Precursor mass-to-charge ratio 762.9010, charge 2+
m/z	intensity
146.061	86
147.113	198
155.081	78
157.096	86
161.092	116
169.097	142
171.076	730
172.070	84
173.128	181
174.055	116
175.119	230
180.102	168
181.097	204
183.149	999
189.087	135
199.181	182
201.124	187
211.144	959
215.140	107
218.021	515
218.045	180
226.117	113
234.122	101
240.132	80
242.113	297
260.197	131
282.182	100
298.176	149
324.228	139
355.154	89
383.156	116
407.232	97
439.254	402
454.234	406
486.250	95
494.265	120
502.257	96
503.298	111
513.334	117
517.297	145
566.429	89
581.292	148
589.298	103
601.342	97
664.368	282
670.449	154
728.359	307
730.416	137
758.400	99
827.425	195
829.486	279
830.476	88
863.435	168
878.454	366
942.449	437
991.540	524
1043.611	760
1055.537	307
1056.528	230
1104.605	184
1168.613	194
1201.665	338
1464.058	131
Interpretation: STAPLLDVFSSM(+15.99)LK
Confidence: almost certain, 99%
Mods: oxidation on M12; Molecular formula: C68H113N15O22S; Calculated mass: 1523.7905 Da; Share of listed intensity explained: 36%; Bonds covered: 11 of 13; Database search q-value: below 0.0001; Protein match: Death-inducer obliterator 1 (DIDO1, Q9BTC0); Species: Homo sapiens; Observed mass: 1523.787 Da; Residues the ladder does not order: S1-T2, A3-P4
Peak assignments: 171.076 is b2-18; 991.540 is y9-64; 942.449 is y8; 439.254 is int. PLLD; 878.454 is y8-64; 728.359 is y6; 1055.537 is y9; 242.113 is b3-18; 147.113 is y1; 827.425 is y7; 1168.613 is y10; 581.292 is y5; 517.297 is y5-64; 324.228 is int. PLL; 189.087 is b2; 260.197 is y2; 494.265 is y4; 161.092 is a2; 282.182 is int. APL; 407.232 is y3

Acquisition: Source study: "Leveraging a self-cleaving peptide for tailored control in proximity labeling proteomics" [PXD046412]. The biological material was derived from Homo sapiens. Conditions of this sample: material: cells; extract: streptavidin pull-down of biotinylated proteins. The protein sample was treated with trypsin for digestion. Recorded on Q Exactive HF. Multiply charged fragments may be listed at their singly charged m/z, since the data were charge-deconvoluted.